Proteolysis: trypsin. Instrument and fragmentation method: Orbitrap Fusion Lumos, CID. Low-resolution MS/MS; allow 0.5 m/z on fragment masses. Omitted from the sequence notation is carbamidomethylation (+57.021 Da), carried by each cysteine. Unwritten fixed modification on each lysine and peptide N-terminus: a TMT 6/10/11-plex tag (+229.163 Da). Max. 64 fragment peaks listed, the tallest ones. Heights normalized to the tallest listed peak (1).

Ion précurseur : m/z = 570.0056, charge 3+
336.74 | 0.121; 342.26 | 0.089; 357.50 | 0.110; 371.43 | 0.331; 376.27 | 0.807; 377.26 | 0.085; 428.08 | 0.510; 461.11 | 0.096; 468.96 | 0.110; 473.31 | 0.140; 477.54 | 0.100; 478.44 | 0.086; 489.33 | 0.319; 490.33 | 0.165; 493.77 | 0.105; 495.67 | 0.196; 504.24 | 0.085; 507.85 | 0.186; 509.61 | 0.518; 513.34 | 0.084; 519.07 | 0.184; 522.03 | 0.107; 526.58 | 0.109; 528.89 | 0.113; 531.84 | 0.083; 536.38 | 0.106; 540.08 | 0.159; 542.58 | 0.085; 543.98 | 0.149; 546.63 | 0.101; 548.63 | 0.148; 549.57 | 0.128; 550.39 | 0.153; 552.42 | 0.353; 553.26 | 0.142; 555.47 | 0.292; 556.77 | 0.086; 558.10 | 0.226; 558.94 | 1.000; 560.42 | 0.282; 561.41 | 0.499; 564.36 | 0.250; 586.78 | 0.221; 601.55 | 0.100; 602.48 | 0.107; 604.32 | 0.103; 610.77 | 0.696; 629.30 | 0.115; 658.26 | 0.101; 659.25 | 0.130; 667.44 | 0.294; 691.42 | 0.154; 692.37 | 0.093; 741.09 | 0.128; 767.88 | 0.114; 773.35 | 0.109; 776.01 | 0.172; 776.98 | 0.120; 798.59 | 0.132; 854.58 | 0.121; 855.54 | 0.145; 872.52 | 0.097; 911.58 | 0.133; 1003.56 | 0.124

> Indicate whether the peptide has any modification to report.
No.

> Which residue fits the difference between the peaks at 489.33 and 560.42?
Delta = 71.09; match: alanine (A) (residue mass 71.04).

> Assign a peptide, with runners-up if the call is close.
LNFHLYMALK [confident]

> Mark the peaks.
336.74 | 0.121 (?); 342.26 | 0.089 (?); 357.50 | 0.110 (?); 371.43 | 0.331 (b4^2+); 376.27 | 0.807 (y1); 377.26 | 0.085 (y1 isotope); 428.08 | 0.510 (y5^2+ or b5^2+); 461.11 | 0.096 (?); 468.96 | 0.110 (?); 473.31 | 0.140 (?); 477.54 | 0.100 (?); 478.44 | 0.086 (?); 489.33 | 0.319 (y2); 490.33 | 0.165 (?); 493.77 | 0.105 (?); 495.67 | 0.196 (?); 504.24 | 0.085 (?); 507.85 | 0.186 (?); 509.61 | 0.518 (b6^2+); 513.34 | 0.084 (?); 519.07 | 0.184 (?); 522.03 | 0.107 (?); 526.58 | 0.109 (?); 528.89 | 0.113 (?); 531.84 | 0.083 (?); 536.38 | 0.106 (?); 540.08 | 0.159 (?); 542.58 | 0.085 (?); 543.98 | 0.149 (?); 546.63 | 0.101 (?); 548.63 | 0.148 (?); 549.57 | 0.128 (?); 550.39 | 0.153 (?); 552.42 | 0.353 (?); 553.26 | 0.142 (?); 555.47 | 0.292 (?); 556.77 | 0.086 (?); 558.10 | 0.226 (?); 558.94 | 1.000 (?); 560.42 | 0.282 (y3); 561.41 | 0.499 (?); 564.36 | 0.250 (?); 586.78 | 0.221 (?); 601.55 | 0.100 (?); 602.48 | 0.107 (?); 604.32 | 0.103 (b3); 610.77 | 0.696 (b8^2+); 629.30 | 0.115 (?); 658.26 | 0.101 (?); 659.25 | 0.130 (?); 667.44 | 0.294 (?); 691.42 | 0.154 (y4); 692.37 | 0.093 (?); 741.09 | 0.128 (?); 767.88 | 0.114 (?); 773.35 | 0.109 (?); 776.01 | 0.172 (?); 776.98 | 0.120 (?); 798.59 | 0.132 (?); 854.58 | 0.121 (y5 or b5); 855.54 | 0.145 (?); 872.52 | 0.097 (?); 911.58 | 0.133 (?); 1003.56 | 0.124 (?)

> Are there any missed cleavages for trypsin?
Missed sites: 0.

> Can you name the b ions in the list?
b3, b4, b6 and b8.

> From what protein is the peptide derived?
Bystin (BYSL, Q13895), residues 268 to 277.

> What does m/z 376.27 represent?
The peak at m/z 376.27 comes from y1, that is, the last residue (K), charge 1+.